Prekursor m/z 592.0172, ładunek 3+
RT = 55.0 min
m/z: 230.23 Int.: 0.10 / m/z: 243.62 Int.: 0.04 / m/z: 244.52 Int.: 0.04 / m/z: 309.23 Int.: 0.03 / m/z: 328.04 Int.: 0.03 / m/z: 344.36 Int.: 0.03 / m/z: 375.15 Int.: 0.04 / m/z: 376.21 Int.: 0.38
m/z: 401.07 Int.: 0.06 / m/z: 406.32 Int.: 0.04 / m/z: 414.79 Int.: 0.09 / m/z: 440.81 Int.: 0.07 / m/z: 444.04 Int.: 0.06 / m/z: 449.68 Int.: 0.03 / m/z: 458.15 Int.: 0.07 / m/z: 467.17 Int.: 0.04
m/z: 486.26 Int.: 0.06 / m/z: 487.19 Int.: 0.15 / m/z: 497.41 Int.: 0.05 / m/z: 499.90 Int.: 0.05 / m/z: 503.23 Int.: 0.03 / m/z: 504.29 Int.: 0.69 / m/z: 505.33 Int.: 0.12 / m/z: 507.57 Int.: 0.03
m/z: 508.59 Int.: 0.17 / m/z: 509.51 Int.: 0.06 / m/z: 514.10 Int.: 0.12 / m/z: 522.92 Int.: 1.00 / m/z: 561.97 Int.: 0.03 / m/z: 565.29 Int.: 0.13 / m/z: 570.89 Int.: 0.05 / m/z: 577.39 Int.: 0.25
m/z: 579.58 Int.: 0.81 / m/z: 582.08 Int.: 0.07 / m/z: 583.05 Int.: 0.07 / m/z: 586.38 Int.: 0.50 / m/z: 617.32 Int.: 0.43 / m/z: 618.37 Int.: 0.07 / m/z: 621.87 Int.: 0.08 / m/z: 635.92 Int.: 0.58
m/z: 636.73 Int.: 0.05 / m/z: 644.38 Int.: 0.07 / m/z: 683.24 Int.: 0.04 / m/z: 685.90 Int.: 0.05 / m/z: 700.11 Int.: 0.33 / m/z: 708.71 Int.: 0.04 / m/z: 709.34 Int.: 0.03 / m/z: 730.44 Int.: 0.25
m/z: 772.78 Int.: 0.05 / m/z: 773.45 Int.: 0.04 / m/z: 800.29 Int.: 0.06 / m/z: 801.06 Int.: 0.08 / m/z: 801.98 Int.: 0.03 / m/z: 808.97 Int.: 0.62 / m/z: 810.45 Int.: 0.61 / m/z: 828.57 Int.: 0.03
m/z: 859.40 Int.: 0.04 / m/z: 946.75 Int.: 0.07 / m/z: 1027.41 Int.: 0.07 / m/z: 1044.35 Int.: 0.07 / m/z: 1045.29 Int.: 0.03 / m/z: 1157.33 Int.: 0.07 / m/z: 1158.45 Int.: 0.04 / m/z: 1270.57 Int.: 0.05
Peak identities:
376.21 y1
504.29 y2
617.32 y3
309.23 y3++
730.44 y4
859.40 y5
414.79 b4++
458.15 b5++
522.92 b6++
579.58 b7++
1270.57 b8
635.92 b8++
700.11 b9++
487.19 y2-NH3
810.45 b4-H2O
1027.41 b6-NH3
505.33 y2 M+1
618.37 y3 M+1
Suggested sequence: (+229.16)-RQWQSELLQK(+229.16) (prob. 99%)
Formula: C74[13C]8H134N20[15N]2O21
Mass error: -0.3 ppm
Intensity explained: 61%
Bonds covered: 6 of 9
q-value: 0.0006
Precursor neutral mass: 1773.030 Da
Residues the ladder does not order: R1-Q4

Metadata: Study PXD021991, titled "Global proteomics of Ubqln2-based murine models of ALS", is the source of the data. The study covers Homo sapiens and Mus musculus. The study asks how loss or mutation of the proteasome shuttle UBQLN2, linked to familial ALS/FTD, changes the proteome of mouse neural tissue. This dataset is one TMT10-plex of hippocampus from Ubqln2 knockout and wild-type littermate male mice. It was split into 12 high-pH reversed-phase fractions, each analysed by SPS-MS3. The sample: material: hippocampus; tmt channels: Ubqln2 knockout and wild type littermates mixed; method: TMT10-plex SPS-MS3, Orbitrap Fusion; fraction: 1. Protein digestion was performed with trypsin. MS2 fragmentation method: CID. Expect fragment mass errors of up to 0.5 m/z.